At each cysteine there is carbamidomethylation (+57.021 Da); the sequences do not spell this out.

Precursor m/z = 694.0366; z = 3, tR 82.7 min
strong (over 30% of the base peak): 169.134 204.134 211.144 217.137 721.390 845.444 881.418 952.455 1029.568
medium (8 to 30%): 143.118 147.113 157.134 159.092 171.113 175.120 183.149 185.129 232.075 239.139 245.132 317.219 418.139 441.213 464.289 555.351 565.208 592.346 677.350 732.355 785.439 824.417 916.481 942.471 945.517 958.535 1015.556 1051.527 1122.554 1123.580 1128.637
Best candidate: IMTEKELLAVACEQFLGK (confidence 99%)
Calculated mass: 2079.0744 Da | Error: +6.5 ppm | Share of listed intensity explained: 71% | Cleavages seen: 13 of 17 | Neutral mass: 2079.088 Da | Order not fixed by the main ion series: I1-M2, T3-E6
Fragment assignments: [(143.118, "internal AV-CO"), (147.113, "y1"), (157.134, "internal LA-CO"), (171.113, "internal AV"), (185.129, "internal LA"), (204.134, "y2"), (217.137, "a2"), (232.075, "internal AC"), (245.132, "b2"), (317.219, "y3"), (418.139, "internal CEQ"), (441.213, "y7++"), (464.289, "y4"), (565.208, "internal CEQF"), (592.346, "y5"), (721.390, "y6"), (732.355, "b6"), (845.444, "b7"), (881.418, "y7"), (952.455, "y8"), (958.535, "b8"), (1029.568, "b9"), (1051.527, "y9"), (1122.554, "y10"), (1128.637, "b10")]

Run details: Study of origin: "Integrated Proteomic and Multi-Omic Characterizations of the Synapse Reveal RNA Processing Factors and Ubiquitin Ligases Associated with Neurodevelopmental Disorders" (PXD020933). Species in the dataset: Homo sapiens and Mus musculus. The digesting enzyme was trypsin. Run on Q Exactive, fragmented with HCD.